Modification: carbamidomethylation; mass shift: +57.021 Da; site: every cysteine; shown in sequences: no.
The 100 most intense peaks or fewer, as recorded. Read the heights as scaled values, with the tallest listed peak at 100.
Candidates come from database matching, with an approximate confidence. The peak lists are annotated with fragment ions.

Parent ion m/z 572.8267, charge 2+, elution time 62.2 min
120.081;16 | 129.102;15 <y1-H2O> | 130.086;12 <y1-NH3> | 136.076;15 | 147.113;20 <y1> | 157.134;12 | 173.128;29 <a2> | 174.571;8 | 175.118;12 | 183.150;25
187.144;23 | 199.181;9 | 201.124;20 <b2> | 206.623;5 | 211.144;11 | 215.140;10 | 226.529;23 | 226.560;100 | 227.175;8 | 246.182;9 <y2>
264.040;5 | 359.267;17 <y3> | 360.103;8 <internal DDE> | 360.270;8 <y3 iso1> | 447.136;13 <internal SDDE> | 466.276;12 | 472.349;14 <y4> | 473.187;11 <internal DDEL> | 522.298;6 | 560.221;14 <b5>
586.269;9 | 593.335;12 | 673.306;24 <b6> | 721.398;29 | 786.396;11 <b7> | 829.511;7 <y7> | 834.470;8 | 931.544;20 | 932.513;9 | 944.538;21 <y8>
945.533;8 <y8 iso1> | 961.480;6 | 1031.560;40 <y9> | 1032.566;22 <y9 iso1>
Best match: ISDDELILVK (0.99)
Modified residues: none
Theoretical neutral mass: 1143.6387 Da
Error: +0.1 ppm
Share of listed intensity explained: 45%
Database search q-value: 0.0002
Observed mass: 1143.639 Da
Residues the ladder does not order: D4-E5

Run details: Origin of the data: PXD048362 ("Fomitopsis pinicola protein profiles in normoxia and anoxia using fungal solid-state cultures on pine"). The sample was prepared from Fomitopsis pinicola. Protease used: trypsin. Source instrument: Orbitrap Exploris 480.